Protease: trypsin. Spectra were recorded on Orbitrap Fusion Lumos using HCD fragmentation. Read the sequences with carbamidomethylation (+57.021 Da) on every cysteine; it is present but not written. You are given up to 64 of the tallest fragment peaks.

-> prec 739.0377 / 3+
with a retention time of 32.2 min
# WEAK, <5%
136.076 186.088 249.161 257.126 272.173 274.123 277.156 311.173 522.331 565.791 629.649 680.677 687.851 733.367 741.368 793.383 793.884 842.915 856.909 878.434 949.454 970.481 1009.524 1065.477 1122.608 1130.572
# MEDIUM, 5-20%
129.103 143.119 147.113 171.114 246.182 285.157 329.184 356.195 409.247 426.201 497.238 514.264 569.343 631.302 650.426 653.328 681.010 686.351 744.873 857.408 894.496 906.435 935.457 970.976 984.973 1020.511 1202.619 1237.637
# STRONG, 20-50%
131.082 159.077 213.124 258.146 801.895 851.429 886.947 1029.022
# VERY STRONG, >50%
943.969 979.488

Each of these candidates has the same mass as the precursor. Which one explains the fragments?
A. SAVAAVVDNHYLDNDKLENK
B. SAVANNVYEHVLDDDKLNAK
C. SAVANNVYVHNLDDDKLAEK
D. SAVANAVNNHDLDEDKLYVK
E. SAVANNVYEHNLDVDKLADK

Answer: D

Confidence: firm
Peaks accounted for: 979.488 y17(2+) | 943.969 y16(2+) | 258.146 b3 | 131.082 a2 | 159.077 b2 | 851.429 y14(2+) | 1029.022 y18(2+) | 886.947 y15(2+) | 801.895 y13(2+) | 970.976 y17-NH3(2+) | 329.184 b4 | 143.119 internal AV-CO | 935.457 y16-NH3(2+) | 686.351 y18(3+) | 171.114 internal AV | 409.247 y3 | 650.426 y5 | 285.157 internal VAN | 426.201 b5-NH3 | 147.113 y1 | 653.328 y17(3+) | 497.238 b6-NH3 | 246.182 y2 | 1020.511 y18-NH3(2+) | 356.195 internal AVAN | 129.103 y1-H2O | 514.264 b6 | 744.873 y12(2+) | 1237.637 y10 | 894.496 y7 | 136.076 imm. Y | 277.156 internal LY | 257.126 internal ANA | 970.481 y17-H2O(2+) | 186.088 internal AN | 522.331 y4 | 733.367 p-NH3(3+) | 878.434 y15-NH3(2+) | 1009.524 y8 | 1122.608 y9 | 311.173 b4-H2O | 842.915 y14-NH3(2+) | 687.851 y11(2+) | 793.884 y13-NH3(2+) iso1 | 249.161 internal LY-CO | 793.383 y13-NH3(2+)